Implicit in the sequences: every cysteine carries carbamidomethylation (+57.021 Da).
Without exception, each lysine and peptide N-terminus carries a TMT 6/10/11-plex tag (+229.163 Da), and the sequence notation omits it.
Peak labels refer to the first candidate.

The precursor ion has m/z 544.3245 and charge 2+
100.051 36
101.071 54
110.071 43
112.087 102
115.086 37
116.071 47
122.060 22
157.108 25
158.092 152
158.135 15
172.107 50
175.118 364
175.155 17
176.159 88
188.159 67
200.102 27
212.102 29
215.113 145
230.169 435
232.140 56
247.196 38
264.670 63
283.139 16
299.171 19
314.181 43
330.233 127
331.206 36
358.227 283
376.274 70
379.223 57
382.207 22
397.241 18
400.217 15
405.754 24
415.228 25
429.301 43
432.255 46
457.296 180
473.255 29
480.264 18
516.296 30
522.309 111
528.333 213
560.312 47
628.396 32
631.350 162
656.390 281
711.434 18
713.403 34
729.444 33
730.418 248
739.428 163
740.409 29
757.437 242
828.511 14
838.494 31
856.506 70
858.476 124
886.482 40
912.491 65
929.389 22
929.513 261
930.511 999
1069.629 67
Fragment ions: y1 +R at 175.118 | y2 +G at 232.140 | y3 +V at 331.206 | y4 +T at 432.255 | y5 +Q at 560.312 | y6 +A at 631.350 | y7 +V at 730.418 | b1 +Q at 358.227 | b2 +V at 457.296 | b3 +A at 528.333 | b4 +Q at 656.390 | b5 +T at 757.437 | b6 +V at 856.506 | y1-H2O at 157.108 | y1-NH3 at 158.092 | y2-NH3 at 215.113 | y3-NH3 at 314.181 | y4-NH3 at 415.228 | b5-H2O at 739.428 | b5-NH3 at 740.409 | b6-H2O at 838.494 | a1 at 330.233 | a2 at 429.301 | a4 at 628.396 | a5 at 729.444 | a6 at 828.511 | int AQ-CO at 172.107 | int AQ at 200.102 | int VAQ at 299.171 | int VAQT at 400.217 | Imm-Q at 101.071 | Imm-R-NH3 at 112.087 | cleaved tag at 230.169
Candidates, best first:
* QVAQTVGR	0.99
Modifications: only the fixed ones | Precursor mass error: -0.4 ppm | Backbone bonds with an ion: 7 of 7 | From protein: NADH dehydrogenase [ubiquinone] 1 alpha subcomplex subunit 6 (NEMVEDRAFT_v1g193830, A7SUW1) | Taxon: Nematostella vectensis | Neutral mass: 1086.634 Da

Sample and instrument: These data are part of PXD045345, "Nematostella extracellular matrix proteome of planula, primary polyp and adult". The sample analysed here came from Nematostella vectensis. Sample details: material: decellularized mesoglea (extracellular matrix). For digestion, trypsin was used. The mass spectrometer used for acquisition was Q Exactive.